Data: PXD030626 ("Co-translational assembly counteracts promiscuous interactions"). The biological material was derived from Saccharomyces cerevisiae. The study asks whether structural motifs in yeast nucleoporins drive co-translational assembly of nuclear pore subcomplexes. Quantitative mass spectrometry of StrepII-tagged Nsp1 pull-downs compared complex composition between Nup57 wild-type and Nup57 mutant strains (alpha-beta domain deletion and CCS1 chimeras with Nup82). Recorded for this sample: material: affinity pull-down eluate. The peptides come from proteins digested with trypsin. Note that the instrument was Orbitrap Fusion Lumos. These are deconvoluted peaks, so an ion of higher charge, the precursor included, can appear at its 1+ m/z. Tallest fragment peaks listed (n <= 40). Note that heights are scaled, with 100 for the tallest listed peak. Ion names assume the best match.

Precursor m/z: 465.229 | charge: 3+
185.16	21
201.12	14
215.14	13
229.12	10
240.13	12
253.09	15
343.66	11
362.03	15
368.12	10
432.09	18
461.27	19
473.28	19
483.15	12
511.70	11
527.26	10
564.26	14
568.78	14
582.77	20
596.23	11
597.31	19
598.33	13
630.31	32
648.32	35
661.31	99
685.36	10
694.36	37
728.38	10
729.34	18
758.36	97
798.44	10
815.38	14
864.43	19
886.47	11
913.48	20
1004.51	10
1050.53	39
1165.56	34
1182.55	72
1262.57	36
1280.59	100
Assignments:
a2: 201.12
b2: 229.12
int(N(+0.98)DH): 368.12
y4: 461.27
int(N(+0.98)DHD): 483.15
b5: 596.23
y5: 598.33
y6: 685.36
y7: 798.44
y8: 913.48
y9: 1050.53
y10: 1165.56
y11-H2O: 1262.57
y11: 1280.59
Plausible peptides:
  IN(+0.98)DHDLSHSNLK: 95%
Modified residues: deamidation on N2; Elemental formula: C58H92N18O22; Backbone bonds with an ion: 8 of 11; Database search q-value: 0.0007; Protein: Coatomer subunit delta (RET2, P43621); Precursor neutral mass: 1392.665 Da